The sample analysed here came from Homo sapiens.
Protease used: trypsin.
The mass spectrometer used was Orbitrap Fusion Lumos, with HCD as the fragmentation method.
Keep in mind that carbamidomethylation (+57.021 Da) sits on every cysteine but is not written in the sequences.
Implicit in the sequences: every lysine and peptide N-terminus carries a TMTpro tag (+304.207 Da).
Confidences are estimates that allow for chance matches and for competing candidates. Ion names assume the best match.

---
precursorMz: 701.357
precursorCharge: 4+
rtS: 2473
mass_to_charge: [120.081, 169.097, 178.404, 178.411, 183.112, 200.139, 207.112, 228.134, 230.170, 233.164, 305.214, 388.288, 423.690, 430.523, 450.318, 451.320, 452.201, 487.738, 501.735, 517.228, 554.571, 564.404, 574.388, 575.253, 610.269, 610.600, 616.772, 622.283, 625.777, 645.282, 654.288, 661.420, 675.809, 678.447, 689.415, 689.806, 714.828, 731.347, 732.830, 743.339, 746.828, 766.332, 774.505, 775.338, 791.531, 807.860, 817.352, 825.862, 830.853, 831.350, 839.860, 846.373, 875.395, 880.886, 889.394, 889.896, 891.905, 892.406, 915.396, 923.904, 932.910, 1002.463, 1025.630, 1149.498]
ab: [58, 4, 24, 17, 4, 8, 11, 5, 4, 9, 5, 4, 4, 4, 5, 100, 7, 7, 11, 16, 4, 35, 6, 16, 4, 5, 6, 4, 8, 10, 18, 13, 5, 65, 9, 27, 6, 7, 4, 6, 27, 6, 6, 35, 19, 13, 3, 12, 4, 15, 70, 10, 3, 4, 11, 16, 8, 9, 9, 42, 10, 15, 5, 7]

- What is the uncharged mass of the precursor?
  Subtract 1.00728 from the m/z and multiply the result by 4: 2801.399 Da.

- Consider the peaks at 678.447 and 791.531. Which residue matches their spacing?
  That is a gap of 113.084, so it matches leucine or isoleucine (L/I) (residue mass 113.084).

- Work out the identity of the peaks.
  [(120.08, "F immonium"), (200.14, "internal-IN-CO"), (228.13, "internal-IN"), (305.21, "intact tag"), (423.69, "b4++"), (451.32, "y1+"), (452.20, "b5++"), (501.74, "b6++"), (564.40, "y2+"), (575.25, "b7++"), (616.77, "b8-H2O++"), (625.78, "b8++"), (645.28, "b9-H2O++"), (654.29, "b9++"), (661.42, "y3-NH3+"), (678.45, "y3+"), (689.81, "b10++"), (731.35, "b3+"), (746.83, "b11++"), (766.33, "b12-H2O++"), (774.51, "y4-NH3+"), (775.34, "b12++"), (791.53, "y4+"), (830.85, "b13-H2O++"), (831.35, "b13-NH3++"), (839.86, "b13++"), (846.37, "b4+"), (880.89, "b14-NH3++"), (889.39, "b14++"), (889.90, "b14++ iso1"), (923.90, "b15-H2O++"), (932.91, "b15++"), (1002.46, "b6+"), (1025.63, "y6+"), (1149.50, "b7+")]

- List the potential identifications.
  CEHDGVM(+15.99)TGANGEVSFINIK
Match confidence: 99%
Not ruled out: none